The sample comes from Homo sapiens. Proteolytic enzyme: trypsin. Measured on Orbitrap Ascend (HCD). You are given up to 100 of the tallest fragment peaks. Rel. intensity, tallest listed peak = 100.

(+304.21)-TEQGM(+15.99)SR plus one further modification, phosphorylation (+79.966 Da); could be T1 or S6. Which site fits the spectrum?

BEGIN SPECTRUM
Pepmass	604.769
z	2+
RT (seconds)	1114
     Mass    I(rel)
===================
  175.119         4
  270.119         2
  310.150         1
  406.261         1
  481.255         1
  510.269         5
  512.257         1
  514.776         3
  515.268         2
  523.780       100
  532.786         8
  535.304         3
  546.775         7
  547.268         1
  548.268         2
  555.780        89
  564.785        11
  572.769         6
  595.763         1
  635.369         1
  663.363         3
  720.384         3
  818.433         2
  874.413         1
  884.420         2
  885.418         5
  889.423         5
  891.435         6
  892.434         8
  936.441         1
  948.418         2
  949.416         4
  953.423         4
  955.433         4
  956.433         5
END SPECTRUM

Modified at S6: (+304.21)-TEQGM(+15.99)S(+79.97)R. The signal assigned to b2 at 535.304, b3 at 663.363 and b4 at 720.384 is compatible with S6 and not with T1.

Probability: 0.99
Matched peaks: 175.119: y1, 406.261: b1, 535.304: b2, 555.780: prec-H3PO4++, 572.769: prec-CH4SO++, 595.763: prec-H2O++, 635.369: a3, 663.363: b3, 720.384: b4, 936.441: b6-H3PO4